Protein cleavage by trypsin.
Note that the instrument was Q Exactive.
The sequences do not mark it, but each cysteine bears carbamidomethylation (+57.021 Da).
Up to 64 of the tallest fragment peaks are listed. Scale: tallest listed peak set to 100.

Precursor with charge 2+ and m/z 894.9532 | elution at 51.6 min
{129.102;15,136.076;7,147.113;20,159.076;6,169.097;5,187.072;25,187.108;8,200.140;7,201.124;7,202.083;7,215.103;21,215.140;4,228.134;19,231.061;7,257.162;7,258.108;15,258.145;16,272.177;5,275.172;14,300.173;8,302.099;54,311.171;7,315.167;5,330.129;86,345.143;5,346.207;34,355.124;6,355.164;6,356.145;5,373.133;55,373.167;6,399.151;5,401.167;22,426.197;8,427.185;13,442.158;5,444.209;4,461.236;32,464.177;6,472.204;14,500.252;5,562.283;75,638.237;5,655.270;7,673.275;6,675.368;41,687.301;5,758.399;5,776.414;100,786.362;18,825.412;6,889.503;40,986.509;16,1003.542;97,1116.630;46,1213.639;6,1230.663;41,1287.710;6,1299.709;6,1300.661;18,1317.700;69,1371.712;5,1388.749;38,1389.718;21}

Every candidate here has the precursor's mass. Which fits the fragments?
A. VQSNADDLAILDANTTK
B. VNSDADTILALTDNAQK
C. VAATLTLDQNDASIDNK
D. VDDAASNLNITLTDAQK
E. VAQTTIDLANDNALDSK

Answer D: VDDAASNLNITLTDAQK. Matched b and y ions per candidate: 4 for A, 3 for B, 2 for C, 19 for D and 1 for E.

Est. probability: 99%
Assignments:
129.102 → y(1)-H2O
147.113 → y(1)
159.076 → int AS
187.072 → int DA
187.108 → a(2)
200.140 → int NL-CO
202.083 → int SN
215.103 → b(2)
215.140 → int IT
228.134 → int NL
231.061 → int DD
257.162 → y(2)-H2O
258.108 → int DAA
258.145 → y(2)-NH3
275.172 → y(2)
302.099 → int DDA
315.167 → int SNL
330.129 → b(3)
345.143 → int DAAS
346.207 → y(3)
373.133 → int DDAA
401.167 → b(4)
444.209 → y(4)-NH3
461.236 → y(4)
472.204 → b(5)
562.283 → y(5)
655.270 → b(7)-H2O
673.275 → b(7)
675.368 → y(6)
758.399 → y(7)-H2O
776.414 → y(7)
786.362 → b(8)
889.503 → y(8)
986.509 → y(9)-NH3
1003.542 → y(9)
1116.630 → y(10)
1213.639 → y(11)-NH3
1230.663 → y(11)
1317.700 → y(12)
1371.712 → y(13)-NH3
1388.749 → y(13)